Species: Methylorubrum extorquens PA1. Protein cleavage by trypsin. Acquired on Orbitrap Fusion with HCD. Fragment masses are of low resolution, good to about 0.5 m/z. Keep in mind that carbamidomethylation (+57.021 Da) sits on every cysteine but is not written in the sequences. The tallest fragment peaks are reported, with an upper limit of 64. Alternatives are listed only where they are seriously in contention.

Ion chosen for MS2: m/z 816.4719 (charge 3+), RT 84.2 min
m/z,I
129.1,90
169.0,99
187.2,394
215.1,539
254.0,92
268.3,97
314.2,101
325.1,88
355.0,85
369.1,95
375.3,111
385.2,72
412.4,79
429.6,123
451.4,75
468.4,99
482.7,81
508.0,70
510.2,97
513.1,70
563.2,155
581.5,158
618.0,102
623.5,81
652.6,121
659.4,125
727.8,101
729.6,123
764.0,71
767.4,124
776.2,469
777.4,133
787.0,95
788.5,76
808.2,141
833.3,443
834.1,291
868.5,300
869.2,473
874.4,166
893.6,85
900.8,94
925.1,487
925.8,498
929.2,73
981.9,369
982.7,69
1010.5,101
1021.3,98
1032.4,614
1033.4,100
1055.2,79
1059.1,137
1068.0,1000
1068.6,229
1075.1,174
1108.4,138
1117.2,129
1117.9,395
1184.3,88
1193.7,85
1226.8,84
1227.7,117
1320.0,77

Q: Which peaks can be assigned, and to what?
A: 187.2 (a2), 215.1 (b2), 314.2 (b3), 375.3 (y3), 385.2 (b4), 581.5 (b6-18), 727.8 (y14^2+), 729.6 (y7), 776.2 (y15^2+), 833.3 (y16^2+), 868.5 (y17^2+), 925.1 (y18^2+), 981.9 (y19^2+), 1032.4 (y20^2+), 1068.0 (y21^2+), 1117.2 (y22^2+), 1226.8 (y12)

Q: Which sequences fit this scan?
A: TLVATLIANPARPAITDAVLAEAR
Probability: 99%
Also possible: none close

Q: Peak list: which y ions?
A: y3, y7, y12, y14, y15, y16, y17, y18, y19, y20, y21 and y22.

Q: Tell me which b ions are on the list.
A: b2, b3 and b4.

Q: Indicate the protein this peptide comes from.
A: Phosphoserine phosphatase (serB, A0AAX3W9Z8), residues 2 to 25 (shared; other genes: 1).

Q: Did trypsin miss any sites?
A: None.